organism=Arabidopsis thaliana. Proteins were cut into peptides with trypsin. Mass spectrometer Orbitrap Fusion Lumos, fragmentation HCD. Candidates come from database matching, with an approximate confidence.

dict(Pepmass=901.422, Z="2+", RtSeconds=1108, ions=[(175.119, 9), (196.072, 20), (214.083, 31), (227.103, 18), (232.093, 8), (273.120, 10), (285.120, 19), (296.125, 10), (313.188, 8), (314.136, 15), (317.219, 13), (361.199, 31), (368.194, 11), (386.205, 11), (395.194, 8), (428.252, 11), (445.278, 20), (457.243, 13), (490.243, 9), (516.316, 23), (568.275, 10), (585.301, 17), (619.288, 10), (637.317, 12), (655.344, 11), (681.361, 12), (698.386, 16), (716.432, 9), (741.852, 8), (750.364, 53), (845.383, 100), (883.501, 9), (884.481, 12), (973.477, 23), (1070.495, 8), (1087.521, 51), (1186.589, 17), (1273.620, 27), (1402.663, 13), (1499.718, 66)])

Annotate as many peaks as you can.
175.119 is y1 | 361.199 is y2 | 490.243 is y3 | 619.288 is y4 | 845.383 is y6 | 973.477 is y7 | 1087.521 is y8 | 1186.589 is y9 | 1273.620 is y10 | 637.317 is y10(2+) | 1402.663 is y11 | 1499.718 is y12 | 750.364 is y12(2+) | 232.093 is b3 | 1070.495 is y8-NH3 | 741.852 is y12-NH3(2+) | 214.083 is b3-H2O | 285.120 is b4-H2O | 227.103 is int PE | 296.125 is int PES-H2O | 314.136 is int PES | 655.344 is int PESVNK

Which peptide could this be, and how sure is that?
GSSAPESVNKPEEEWR (confidence 0.99)

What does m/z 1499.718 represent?
You are looking at y12 at m/z 1499.718, which corresponds to the last 12 residues (PESVNKPEEEWR), charge 1+.

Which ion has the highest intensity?
The annotation at m/z 845.383 is y6, which stands for the last 6 residues (PEEEWR), charge 1+.

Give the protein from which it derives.
Peptide methionine sulfoxide reductase B2, chloroplastic (MSRB2, Q9C5C8), residues 66 to 81 (other genes whose proteins hold it: 3).

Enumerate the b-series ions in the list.
b3.